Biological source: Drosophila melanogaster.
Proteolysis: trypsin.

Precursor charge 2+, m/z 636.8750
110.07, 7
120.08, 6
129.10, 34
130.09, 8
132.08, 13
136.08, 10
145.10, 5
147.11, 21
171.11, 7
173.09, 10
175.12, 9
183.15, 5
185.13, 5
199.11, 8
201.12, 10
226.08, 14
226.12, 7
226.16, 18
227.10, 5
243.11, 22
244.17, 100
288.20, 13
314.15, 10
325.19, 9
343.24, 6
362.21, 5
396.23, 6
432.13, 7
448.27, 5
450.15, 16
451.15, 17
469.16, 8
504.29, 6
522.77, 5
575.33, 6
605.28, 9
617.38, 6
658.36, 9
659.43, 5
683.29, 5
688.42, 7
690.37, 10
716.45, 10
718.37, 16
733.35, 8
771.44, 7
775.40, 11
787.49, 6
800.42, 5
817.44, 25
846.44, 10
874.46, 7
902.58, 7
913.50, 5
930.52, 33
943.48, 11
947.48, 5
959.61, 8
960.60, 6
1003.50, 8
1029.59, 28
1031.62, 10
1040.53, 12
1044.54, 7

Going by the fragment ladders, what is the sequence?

The neutral mass of the precursor (m/z 636.8750, 2+) is 1271.735 Da.

We read the y series from the C-terminus, starting from water plus a proton (19.018):
y1 147.11: +128.09 = K
y2 244.17: +97.06 = P
y3 343.24: +99.07 = V
y? 902.58: +559.34 = unidentified residues
y? 959.61: +57.03 = G
From the end of the y ladder to the whole peptide (MH+): 313.13 = unidentified residues

Beginning at a proton (1.007), read the b ions from the N-terminus:
b2 243.11: +242.10 = a gap consistent with N + Q
b3 314.15: +71.04 = A
b? 605.28: +291.13 = a gap consistent with Q + Y
b? 718.37: +113.09 = L/I
b? 817.44: +99.07 = V
b? 930.52: +113.08 = L/I
b? 1029.59: +99.07 = V
MH+ - H2O - last b ion: 225.14 = a gap consistent with K + P

Across the two ladders, b 605.28 to the complement of y 902.58: 234.11 = a gap consistent with A + Y, or F + S, or H + P

Result: [gap 242.10]AG[gap 234.11]LVLVPK, incomplete where a mass is shown. L is written for L/I.

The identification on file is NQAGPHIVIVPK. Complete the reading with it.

242.10 = NQ (calculated 242.102)
234.11 = PH (calculated 234.112)
Peptide mass: 1271.735 Da (calculated).

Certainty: 99%
Matched peaks: immonium H 110.07, y1-H2O 129.10, y1-NH3 130.09, y1 147.11, b2-NH3 226.08, internal-AGP 226.12, y2-H2O 226.16, b2 243.11, y2 244.17, b3 314.15, y3 343.24, b6 605.28, internal-PHIVIV 659.43, a7 690.37, b7 718.37, b8 817.44, y8 902.58, b9-NH3 913.50, b9 930.52, y9 959.61, b10 1029.59